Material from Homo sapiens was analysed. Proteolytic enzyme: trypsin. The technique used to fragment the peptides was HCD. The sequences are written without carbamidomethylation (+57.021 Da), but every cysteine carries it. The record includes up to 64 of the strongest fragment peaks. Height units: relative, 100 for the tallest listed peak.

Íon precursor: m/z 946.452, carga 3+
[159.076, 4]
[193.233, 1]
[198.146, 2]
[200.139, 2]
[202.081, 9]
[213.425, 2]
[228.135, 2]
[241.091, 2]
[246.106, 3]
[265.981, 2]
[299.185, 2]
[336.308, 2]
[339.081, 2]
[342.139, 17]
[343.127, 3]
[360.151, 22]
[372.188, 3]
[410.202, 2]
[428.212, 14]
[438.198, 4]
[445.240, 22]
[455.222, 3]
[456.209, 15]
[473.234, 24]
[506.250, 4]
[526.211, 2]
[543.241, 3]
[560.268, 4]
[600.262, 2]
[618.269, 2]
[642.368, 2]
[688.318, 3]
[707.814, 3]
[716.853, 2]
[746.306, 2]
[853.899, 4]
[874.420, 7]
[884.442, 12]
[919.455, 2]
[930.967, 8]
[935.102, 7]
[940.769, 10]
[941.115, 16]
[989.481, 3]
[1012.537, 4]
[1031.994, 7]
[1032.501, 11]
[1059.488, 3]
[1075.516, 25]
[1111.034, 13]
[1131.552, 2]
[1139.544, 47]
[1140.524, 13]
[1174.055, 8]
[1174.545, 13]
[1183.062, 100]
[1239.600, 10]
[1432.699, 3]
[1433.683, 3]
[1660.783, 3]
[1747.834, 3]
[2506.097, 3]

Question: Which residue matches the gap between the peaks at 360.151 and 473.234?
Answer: The observed gap, 113.083, agrees with the residue mass of leucine or isoleucine (L/I), 113.084.

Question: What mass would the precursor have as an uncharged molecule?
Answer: With 1.00728 as the proton mass, (m/z − 1.00728) × 3 = 2836.334 Da.

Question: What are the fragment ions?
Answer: y4 = 506.25, y7 = 884.44, y8 = 1012.54, y11 = 1432.70, y11²⁺ = 716.85, y14 = 1747.83, y14²⁺ = 874.42, y15²⁺ = 930.97, y17²⁺ = 1031.99, y18²⁺ = 1075.52, y19²⁺ = 1111.03, y20²⁺ = 1139.54, y21²⁺ = 1183.06, y22²⁺ = 1239.60, b2 = 159.08, b3 = 246.11, b4 = 360.15, b5 = 473.23, b6 = 560.27, b8 = 688.32, y21-H2O²⁺ = 1174.06, y21-NH3²⁺ = 1174.55, b4-H2O = 342.14, b4-NH3 = 343.13, b5-H2O = 455.22, b5-NH3 = 456.21, b6-NH3 = 543.24, b7-NH3 = 600.26, a5 = 445.24, p-NH3³⁺ = 940.77, internal-NI-CO = 200.14, internal-SN = 202.08, internal-NI = 228.14, internal-GSNI = 372.19, y17²⁺ isotope = 1032.50

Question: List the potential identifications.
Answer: TGSNISGASSDISLDEQYKHQLEETK (prob. 99%)

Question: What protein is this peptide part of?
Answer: Oxysterol-binding protein 1 (OSBP, P22059), residues 377 to 402.